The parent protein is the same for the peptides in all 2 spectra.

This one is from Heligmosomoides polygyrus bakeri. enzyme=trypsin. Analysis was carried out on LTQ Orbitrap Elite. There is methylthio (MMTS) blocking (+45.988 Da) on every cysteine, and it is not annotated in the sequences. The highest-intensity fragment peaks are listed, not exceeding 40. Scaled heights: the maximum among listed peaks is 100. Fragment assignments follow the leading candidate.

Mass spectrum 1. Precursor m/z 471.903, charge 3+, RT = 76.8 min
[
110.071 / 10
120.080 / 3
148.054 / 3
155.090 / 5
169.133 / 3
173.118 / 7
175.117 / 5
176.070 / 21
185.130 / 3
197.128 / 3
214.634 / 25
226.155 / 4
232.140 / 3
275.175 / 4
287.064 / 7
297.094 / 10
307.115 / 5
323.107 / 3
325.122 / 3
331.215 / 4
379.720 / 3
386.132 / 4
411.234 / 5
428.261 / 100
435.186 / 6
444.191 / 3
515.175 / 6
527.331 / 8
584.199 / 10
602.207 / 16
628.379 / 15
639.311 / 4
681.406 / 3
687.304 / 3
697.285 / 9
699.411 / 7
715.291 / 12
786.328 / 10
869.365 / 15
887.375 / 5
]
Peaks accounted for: y4 = 428.261, y4^2 = 214.634, b5 = 602.207, b8-H2O = 869.365, y6 = 628.379, b6 = 715.291, imm. H = 110.071, b7 = 786.328, b5-H2O = 584.199, b6-H2O = 697.285, y5 = 527.331, b2 = 287.064, y7 = 699.411, b8-H2O^2 = 435.186, b4 = 515.175, b8 = 887.375, y4-NH3 = 411.234, y1 = 175.117, b3 = 386.132, VP-CO internal = 169.133, y7-H2O = 681.406, b8^2 = 444.191, VP internal = 197.128, y2 = 232.140, LA internal = 185.130
Interpretation: HCVESLATVPVGR [secure, 99%]

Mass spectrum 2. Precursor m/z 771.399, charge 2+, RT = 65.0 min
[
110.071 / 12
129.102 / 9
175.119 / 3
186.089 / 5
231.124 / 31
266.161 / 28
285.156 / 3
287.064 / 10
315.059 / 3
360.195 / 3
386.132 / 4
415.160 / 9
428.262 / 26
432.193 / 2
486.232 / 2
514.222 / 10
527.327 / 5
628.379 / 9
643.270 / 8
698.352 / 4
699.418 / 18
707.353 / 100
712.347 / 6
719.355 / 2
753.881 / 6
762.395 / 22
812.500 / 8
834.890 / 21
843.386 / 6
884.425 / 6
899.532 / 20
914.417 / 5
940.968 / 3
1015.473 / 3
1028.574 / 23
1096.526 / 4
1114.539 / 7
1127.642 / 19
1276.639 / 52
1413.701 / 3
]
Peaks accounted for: y13^2 = 707.353, y12 = 1276.639, b2 = 266.161, y4 = 428.262, y10 = 1028.574, prec-H2O^2 = 762.395, y9 = 899.532, y11 = 1127.642, y7 = 699.418, imm. H = 110.071, HC internal = 287.064, b4 = 514.222, y6 = 628.379, b3 = 415.160, y8 = 812.500, b5 = 643.270, b10 = 1114.539, b7 = 843.386, y5 = 527.327, b8 = 914.417, y13-H2O^2 = 698.352, HCV internal = 386.132, b10-H2O = 1096.526, y13 = 1413.701, b9 = 1015.473, y1 = 175.119, a4 = 486.232
Interpretation: KHCVESLATVPVGR [secure, 99%]

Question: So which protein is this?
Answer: GLOBIN domain-containing protein (HPBE_LOCUS208, A0A183F277).

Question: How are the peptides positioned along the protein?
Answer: KHCVESLATVPVGR (6-19), HCVESLATVPVGR (7-19).

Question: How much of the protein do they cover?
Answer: 9% coverage, from 14 of 153 residues.